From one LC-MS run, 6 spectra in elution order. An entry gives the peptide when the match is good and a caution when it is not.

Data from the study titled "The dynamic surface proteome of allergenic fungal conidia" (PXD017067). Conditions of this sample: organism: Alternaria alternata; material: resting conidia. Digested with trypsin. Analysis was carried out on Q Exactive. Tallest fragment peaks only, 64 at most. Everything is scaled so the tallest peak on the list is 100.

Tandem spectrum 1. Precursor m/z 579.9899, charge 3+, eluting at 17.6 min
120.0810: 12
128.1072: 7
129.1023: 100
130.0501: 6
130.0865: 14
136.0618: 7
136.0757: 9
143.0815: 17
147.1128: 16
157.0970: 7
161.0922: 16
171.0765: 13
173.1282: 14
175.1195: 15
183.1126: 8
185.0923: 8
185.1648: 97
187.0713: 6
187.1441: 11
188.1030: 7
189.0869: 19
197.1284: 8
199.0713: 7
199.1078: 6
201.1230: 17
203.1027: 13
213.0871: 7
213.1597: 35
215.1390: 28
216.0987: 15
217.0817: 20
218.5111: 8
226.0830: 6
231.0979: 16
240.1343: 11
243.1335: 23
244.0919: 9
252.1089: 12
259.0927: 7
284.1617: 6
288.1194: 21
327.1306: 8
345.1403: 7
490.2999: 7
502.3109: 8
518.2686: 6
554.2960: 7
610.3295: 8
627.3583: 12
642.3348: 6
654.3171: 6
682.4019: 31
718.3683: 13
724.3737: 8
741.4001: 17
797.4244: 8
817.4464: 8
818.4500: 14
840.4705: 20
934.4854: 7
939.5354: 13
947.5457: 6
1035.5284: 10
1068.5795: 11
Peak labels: 147.11 is y1, 490.30 is y4, 627.36 is y5, 741.40 is y6, 840.47 is y7, 939.54 is y8, 1068.58 is y9, 642.33 is y11^2, 213.16 is b2, 129.10 is y1-H2O, 130.09 is y1-NH3, 610.33 is y5-NH3, 724.37 is y6-NH3, 185.16 is a2, 327.13 is int. ENT-H2O, 345.14 is int. ENT
Candidate peptides:
1) LVLENTEVVNHNTKK 0.99
Elemental formula: C75H128N22O25
Mass error: +3.3 ppm

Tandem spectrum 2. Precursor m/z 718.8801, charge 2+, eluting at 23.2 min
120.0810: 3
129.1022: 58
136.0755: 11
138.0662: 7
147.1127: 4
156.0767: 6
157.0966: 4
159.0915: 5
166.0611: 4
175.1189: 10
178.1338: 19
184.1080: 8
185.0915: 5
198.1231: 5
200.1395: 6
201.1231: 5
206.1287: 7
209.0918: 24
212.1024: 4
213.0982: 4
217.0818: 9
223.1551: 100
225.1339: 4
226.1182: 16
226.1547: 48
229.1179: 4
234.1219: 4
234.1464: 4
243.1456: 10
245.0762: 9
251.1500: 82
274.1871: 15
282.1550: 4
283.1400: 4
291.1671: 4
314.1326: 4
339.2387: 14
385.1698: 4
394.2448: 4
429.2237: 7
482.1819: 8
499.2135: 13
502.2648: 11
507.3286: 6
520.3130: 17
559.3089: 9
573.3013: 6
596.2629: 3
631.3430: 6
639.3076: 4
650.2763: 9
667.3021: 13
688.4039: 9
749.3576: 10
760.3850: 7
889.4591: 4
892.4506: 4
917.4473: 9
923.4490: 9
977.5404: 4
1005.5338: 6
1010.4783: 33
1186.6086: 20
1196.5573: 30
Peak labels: 520.31 is y4, 688.40 is y6, 1186.61 is y11, 251.15 is b2, 749.36 is b7, 917.45 is b9, 223.16 is a2, 283.14 is int. ANP, 314.13 is int. PSE, 339.24 is int. PKI, 385.17 is int. PSEA, 394.24 is int. PAPK, 499.21 is int. PSEAN, 507.33 is int. PAPKI, 596.26 is int. PSEANP, 136.08 is imm(Y)
Candidate peptides:
1) HLPSEANPAPKIY 0.30

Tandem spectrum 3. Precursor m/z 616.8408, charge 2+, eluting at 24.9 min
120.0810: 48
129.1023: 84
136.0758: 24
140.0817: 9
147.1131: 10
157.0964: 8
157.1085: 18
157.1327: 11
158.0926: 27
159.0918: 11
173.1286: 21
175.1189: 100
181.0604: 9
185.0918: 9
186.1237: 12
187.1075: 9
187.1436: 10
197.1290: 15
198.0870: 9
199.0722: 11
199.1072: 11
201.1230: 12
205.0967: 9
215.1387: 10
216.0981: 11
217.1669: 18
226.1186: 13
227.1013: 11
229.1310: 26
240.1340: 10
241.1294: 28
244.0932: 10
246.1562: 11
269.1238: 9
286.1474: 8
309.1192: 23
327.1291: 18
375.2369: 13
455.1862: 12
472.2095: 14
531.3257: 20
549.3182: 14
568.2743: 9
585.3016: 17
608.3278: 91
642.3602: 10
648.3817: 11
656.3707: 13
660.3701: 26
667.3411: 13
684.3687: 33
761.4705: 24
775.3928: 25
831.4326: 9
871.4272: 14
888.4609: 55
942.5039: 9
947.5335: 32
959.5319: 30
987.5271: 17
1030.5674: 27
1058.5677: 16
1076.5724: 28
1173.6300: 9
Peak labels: 175.12 is y1, 246.16 is y2, 549.32 is y5, 648.38 is y6, 761.47 is y7, 947.53 is y9, 1076.57 is y10, 286.15 is b2, 472.21 is b4, 585.30 is b5, 684.37 is b6, 831.43 is b7, 888.46 is b8, 987.53 is b9, 1058.57 is b10, 157.11 is y1-H2O, 158.09 is y1-NH3, 229.13 is y2-NH3, 269.12 is b2-NH3, 455.19 is b4-NH3, 568.27 is b5-NH3, 667.34 is b6-NH3, 871.43 is b8-NH3, 656.37 is a6, 959.53 is a9, 1030.57 is a10, 608.33 is prec-NH3^2, 129.10 is int. GV-CO, 157.10 is int. GV, 205.10 is int. FG, 120.08 is imm(F)
Candidate peptides:
1) REGELVFGVAR 0.99
Elemental formula: C54H89N17O16
Mass error: -0.2 ppm

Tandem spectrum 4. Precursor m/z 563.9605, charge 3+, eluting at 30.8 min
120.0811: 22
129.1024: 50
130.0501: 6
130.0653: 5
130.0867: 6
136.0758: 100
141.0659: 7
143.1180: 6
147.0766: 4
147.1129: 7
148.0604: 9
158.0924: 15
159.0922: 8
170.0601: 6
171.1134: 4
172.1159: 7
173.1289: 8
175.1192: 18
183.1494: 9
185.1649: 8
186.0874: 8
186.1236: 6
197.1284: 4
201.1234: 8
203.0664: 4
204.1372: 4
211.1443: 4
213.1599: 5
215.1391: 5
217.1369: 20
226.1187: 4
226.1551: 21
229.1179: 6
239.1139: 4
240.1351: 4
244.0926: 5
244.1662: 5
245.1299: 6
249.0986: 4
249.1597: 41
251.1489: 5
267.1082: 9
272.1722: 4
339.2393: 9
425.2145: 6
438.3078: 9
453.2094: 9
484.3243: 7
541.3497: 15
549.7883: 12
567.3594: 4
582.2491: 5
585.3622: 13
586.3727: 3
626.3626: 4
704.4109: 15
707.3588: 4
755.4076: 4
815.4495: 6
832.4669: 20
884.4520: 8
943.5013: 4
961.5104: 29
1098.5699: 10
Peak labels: 175.12 is y1, 484.32 is y4, 541.35 is y5, 704.41 is y6, 832.47 is y7, 961.51 is y8, 1098.57 is y9, 549.79 is y9^2, 707.36 is y12^2, 158.09 is y1-NH3, 943.50 is y8-H2O, 249.16 is a2, 173.13 is int. SL-CO, 183.15 is int. PI-CO, 185.16 is int. IV-CO, 201.12 is int. SL, 203.07 is int. DS, 211.14 is int. PI, 213.16 is int. IV, 229.12 is int. ID, 239.11 is int. HE-CO, 249.10 is int. HE-H2O, 251.15 is int. LH, 267.11 is int. HE, 453.21 is int. DSLH, 136.08 is imm(Y)
Candidate peptides:
1) YIDSLHEQYGPIVR 0.99
Elemental formula: C77H116N20O23
Mass error: +4.4 ppm

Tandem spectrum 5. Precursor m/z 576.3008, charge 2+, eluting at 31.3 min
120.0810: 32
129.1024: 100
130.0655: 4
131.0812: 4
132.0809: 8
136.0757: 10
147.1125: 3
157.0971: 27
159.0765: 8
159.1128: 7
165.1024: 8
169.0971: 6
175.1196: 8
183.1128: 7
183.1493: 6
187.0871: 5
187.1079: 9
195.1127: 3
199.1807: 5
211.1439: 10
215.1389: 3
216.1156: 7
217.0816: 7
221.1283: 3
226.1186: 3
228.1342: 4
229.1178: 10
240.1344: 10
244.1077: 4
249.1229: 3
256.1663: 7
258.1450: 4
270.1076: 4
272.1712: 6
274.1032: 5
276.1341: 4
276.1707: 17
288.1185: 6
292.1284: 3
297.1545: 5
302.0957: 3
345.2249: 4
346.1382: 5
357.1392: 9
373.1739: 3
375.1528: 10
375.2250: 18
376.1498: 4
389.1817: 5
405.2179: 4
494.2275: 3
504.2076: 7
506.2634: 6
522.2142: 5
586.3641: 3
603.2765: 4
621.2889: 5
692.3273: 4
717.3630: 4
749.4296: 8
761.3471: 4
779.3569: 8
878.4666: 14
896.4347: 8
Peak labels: -
Candidate peptides: no confident match

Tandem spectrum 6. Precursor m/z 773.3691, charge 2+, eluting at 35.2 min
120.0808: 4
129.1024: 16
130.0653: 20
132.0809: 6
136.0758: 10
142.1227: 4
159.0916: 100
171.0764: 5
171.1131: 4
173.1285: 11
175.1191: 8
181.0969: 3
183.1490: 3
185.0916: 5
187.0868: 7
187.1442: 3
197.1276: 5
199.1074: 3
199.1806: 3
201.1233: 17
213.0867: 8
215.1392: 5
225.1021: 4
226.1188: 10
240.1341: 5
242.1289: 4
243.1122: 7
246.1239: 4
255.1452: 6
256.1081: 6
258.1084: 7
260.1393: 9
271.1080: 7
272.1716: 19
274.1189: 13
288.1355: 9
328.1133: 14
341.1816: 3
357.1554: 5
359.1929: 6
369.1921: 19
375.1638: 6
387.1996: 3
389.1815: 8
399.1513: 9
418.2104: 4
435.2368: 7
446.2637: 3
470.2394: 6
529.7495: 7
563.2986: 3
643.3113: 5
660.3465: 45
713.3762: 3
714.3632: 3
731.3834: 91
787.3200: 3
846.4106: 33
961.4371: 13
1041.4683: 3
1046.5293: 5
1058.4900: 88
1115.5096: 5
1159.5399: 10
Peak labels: 175.12 is y1, 272.17 is y2, 435.24 is y3, 563.30 is y4, 660.35 is y5, 731.38 is y6, 846.41 is y7, 961.44 is y8, 1058.49 is y9, 529.75 is y9^2, 1159.54 is y10, 201.12 is b2, 387.20 is b3, 255.15 is y2-NH3, 418.21 is y3-NH3, 714.36 is y6-NH3, 1041.47 is y9-NH3, 369.19 is b3-H2O, 470.24 is b4-H2O, 173.13 is a2, 171.11 is int. TP-CO, 181.10 is int. TP-H2O, 185.09 is int. PD-CO, 199.11 is int. TP, 213.09 is int. PD, 226.12 is int. PQ, 246.12 is int. SW-CO, 256.11 is int. SW-H2O, 260.14 is int. WT-CO, 274.12 is int. SW, 288.14 is int. WT, 328.11 is int. PDD, 357.16 is int. SWT-H2O, 375.16 is int. SWT, 389.18 is int. PQY, 399.15 is int. PDDA, 136.08 is imm(Y), 159.09 is imm(W)
Candidate peptides:
1) ISWTPDDAPQYPR 0.99
Elemental formula: C70H100N18O22
Mass error: -1.5 ppm